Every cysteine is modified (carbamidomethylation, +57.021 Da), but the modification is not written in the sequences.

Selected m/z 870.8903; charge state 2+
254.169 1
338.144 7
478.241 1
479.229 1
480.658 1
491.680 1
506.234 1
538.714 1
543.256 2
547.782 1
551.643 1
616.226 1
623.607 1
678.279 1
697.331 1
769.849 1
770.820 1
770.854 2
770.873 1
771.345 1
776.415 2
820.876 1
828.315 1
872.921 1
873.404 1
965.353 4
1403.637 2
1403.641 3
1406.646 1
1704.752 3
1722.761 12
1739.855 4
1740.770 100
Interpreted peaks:
- p, 1740.77
- b3, 338.14
- b10, 965.35
- y13, 1403.64
- y6, 776.42
- y14(2+), 770.85
- b7, 678.28
- b5, 506.23
- a5, 478.24
Possible sequences:
- EAHPAGDGDDHAFVFR, 90%
Modified residues: none | Formula: C76H105N23O25 | Calculated mass: 1739.7652 Da | Precursor mass error: +0.5 ppm | Share of listed intensity explained: 72% | Backbone bonds with an ion: 5 of 15 | Protein match: Dihydrofolate reductase (CCNA_02210, A0A0H3C9U0) | Position in protein: 151-166 | Species: Caulobacter vibrioides | Residues whose order the peaks leave open: E1-A2, P4-A5, G6-D7, G8-D10, H11-R16

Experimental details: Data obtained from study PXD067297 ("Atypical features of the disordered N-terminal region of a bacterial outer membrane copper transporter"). The origin of the sample is Caulobacter vibrioides NA1000. The sample: strain: NA1000; medium: PYE. Proteins were subjected to digestion with trypsin. The instrument used was timsTOF Pro.